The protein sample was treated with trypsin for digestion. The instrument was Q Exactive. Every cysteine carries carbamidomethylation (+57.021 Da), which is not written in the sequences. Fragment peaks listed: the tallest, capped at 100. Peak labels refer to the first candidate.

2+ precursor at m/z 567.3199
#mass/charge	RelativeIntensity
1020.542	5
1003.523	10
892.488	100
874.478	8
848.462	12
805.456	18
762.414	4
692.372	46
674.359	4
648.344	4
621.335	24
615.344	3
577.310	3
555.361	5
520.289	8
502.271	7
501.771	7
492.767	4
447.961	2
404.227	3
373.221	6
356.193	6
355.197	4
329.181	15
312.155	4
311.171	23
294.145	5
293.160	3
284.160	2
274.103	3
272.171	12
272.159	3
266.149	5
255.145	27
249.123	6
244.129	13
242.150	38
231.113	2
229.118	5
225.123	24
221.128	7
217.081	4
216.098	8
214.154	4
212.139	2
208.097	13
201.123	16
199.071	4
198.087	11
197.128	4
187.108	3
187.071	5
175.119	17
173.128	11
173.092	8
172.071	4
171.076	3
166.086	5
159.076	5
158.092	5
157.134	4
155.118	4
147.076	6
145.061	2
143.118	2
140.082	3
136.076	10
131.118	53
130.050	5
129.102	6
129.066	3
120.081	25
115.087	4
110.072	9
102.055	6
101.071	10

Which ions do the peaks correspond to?
- 175.119: y1
- 272.171: y2
- 373.221: y3
- 520.289: y4
- 621.335: y5
- 311.171: y5^2+
- 692.372: y6
- 805.456: y7
- 892.488: y8
- 1020.542: y9
- 242.150: b2
- 329.181: b3
- 158.092: y1-17
- 255.145: y2-17
- 356.193: y3-17
- 674.359: y6-18
- 874.478: y8-18
- 1003.523: y9-17
- 501.771: y9-18^2+
- 225.123: b2-17
- 312.155: b3-17
- 214.154: a2
- 173.092: internal-AT
- 173.128: internal-SI-28
- 198.087: internal-QS-18
- 201.123: internal-SI
- 216.098: internal-QS
- 221.128: internal-TF-28
- 231.113: internal-TF-18
- 249.123: internal-TF
- 272.159: internal-SIA
- 101.071: imm(Q)
- 120.081: imm(F)
- 502.271: y9-18^2+ isotope

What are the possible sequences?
{"IQSIATFTPR": "very strong, 99%"}

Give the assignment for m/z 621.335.
The peak at m/z 621.335 is the ion y5, which here means the last 5 residues (TFTPR), charge 1+.

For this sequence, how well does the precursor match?
Calculated m/z 567.3193 implies an error of +1.0 ppm.